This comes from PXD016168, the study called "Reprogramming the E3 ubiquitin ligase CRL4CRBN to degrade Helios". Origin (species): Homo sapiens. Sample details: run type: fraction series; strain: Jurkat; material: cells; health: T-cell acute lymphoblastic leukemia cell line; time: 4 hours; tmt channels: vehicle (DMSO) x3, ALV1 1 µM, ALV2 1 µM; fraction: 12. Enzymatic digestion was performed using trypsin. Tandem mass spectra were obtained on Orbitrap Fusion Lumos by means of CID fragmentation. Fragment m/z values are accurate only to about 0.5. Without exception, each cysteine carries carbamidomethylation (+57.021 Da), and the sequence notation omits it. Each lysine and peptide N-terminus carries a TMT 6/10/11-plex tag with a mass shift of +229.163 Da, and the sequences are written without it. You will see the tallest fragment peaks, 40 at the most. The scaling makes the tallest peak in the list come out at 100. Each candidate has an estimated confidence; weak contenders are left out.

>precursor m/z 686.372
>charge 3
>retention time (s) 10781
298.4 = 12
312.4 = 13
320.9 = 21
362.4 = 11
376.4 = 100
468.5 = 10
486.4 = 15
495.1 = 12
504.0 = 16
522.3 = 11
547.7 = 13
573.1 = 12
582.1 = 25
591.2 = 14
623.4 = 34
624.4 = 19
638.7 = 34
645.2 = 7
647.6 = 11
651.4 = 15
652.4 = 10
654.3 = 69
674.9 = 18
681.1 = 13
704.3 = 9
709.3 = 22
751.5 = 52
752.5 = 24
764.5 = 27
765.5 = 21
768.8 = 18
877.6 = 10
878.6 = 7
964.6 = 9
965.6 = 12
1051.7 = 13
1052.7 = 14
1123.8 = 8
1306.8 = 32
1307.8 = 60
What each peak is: 312.4 = b3^2, 376.4 = b4^2, 468.5 = b6^2 or b2-H2O, 486.4 = b2, 504.0 = b7^2, 522.3 = y4, 547.7 = b8^2, 582.1 = b9-H2O^2, 591.2 = b9^2, 623.4 = b3, 638.7 = b10-H2O^2, 645.2 = y12-H2O^2, 647.6 = b10^2, 651.4 = y5, 654.3 = y12^2, 704.3 = b11^2, 751.5 = b4, 752.5 = b4 iso1, 764.5 = y6, 768.8 = b12^2, 877.6 = y7, 964.6 = y8, 1051.7 = y9, 1306.8 = y12
Ranked matches:
1) QQHQPSASSILESLFR (99%)
Theoretical neutral mass: 2056.0904 Da | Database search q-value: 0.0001 | Protein's organism: Homo sapiens | Observed mass: 2056.094 Da | Order taken from the database: Q1-Q2, P5-A7, S13-R16